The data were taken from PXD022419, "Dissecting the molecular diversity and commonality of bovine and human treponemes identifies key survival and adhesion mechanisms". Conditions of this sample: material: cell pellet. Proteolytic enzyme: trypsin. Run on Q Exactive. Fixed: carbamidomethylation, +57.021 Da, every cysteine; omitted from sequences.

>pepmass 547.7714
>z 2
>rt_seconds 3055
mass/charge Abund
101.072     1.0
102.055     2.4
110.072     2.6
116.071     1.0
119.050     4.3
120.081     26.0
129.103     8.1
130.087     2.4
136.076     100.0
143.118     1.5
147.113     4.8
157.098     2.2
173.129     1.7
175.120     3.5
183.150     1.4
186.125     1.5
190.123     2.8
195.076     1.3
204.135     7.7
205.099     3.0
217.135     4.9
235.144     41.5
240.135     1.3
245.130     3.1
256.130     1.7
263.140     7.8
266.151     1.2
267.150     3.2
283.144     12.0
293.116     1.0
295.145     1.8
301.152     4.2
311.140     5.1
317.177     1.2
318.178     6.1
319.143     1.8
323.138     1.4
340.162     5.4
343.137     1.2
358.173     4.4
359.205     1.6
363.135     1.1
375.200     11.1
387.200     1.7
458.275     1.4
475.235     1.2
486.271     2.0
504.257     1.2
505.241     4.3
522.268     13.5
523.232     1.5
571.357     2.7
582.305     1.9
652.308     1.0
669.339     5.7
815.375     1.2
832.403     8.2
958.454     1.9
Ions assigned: 120.08 immonium F, 129.10 y(1)-H2O, 130.09 y(1)-NH3, 136.08 immonium Y, 147.11 y(1), 186.13 y(2)-H2O, 204.14 y(2), 205.10 internal FG, 235.14 a(2), 245.13 b(2)-H2O, 263.14 b(2), 267.15 internal FF-CO, 283.14 internal YF-CO, 295.15 internal FF, 301.15 y(3)-NH3, 311.14 internal YF, 318.18 y(3), 319.14 internal FGN, 358.17 y(4)-NH3, 375.20 y(4), 505.24 y(5)-NH3, 522.27 y(5), 652.31 y(6)-NH3, 669.34 y(6), 815.38 y(7)-NH3, 832.40 y(7)
Likeliest peptide: YVYFFGNGK, high
Molecular formula: C55H71N11O13
Error: +4.5 ppm
Explained intensity: 82%
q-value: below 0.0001
Order taken from the database: Y1-V2